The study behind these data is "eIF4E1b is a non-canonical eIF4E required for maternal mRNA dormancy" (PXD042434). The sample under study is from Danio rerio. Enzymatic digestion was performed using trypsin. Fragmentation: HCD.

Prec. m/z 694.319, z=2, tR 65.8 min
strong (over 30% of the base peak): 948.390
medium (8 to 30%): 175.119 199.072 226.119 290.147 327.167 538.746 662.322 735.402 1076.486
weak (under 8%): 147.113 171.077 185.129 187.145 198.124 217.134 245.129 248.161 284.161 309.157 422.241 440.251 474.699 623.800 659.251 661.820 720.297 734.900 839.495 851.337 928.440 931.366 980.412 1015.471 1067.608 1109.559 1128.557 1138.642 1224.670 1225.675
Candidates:
1. (+26.02)-DGIKPMWEDDR (confidence 85%)
Calculated mass: 1386.6238 Da
Explained intensity: 61%
Source protein: Eukaryotic translation initiation factor 4E family member 1c isoform X1 (eif4e1c, A0AC58H109)
Species: Danio rerio
Neutral mass: 1386.623 Da
Matched peaks: 171.08 a_2 | 175.12 y_1 | 199.07 b_2 | 284.16 a_3 | 290.15 y_2 | 422.24 b_4-H2O | 440.25 b_4 | 474.70 y_7(2+) | 538.75 y_8(2+) | 623.80 y_10(2+) | 659.25 int PMWED | 720.30 y_5 | 851.34 y_6 | 931.37 y_7-NH3 | 948.39 y_7 | 1076.49 y_8